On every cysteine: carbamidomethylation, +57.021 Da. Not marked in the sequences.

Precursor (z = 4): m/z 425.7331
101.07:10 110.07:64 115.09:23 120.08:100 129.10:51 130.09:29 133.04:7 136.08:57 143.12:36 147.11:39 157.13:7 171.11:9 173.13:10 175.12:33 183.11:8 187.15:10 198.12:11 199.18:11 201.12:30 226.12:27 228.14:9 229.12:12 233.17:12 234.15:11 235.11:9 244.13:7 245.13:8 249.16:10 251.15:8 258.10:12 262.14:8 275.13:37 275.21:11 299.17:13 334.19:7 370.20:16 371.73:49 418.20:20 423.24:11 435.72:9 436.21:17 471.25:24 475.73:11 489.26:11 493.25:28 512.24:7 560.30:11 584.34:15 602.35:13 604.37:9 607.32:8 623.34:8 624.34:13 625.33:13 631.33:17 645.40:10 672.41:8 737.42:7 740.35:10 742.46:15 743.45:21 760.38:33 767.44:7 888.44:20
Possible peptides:
- HHLTIIPQEAHTFR	high, 99%
Modified residues: none | Calculated monoisotopic mass: 1698.8954 Da | Precursor mass error: +4.6 ppm | Cleavages seen: 10 of 13 | From protein: Multiple drug resistance-associated protein-like transporter 1 (MLT1, Q5A762) | Location: 1420-1433
Ion assignments: 175.12: y1, 423.24: y3, 560.30: y4, 631.33: y5, 760.38: y6, 888.44: y7, 493.25: y8++, 275.13: b2, 489.26: b4, 245.13: b4++, 602.35: b5, 435.72: y7-H2O++, 436.21: y7-NH3++, 370.20: b3-H2O, 471.25: b4-H2O, 584.34: b5-H2O, 101.07: imm Q, 110.07: imm H, 120.08: imm F

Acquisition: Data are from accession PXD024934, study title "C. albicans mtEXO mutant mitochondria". The sample under study is from Candida albicans. The sample: material: isolated mitochondria; extract: FASP trypsin digest. Digested with trypsin. Instrument: LTQ Orbitrap Elite (fragmentation by HCD).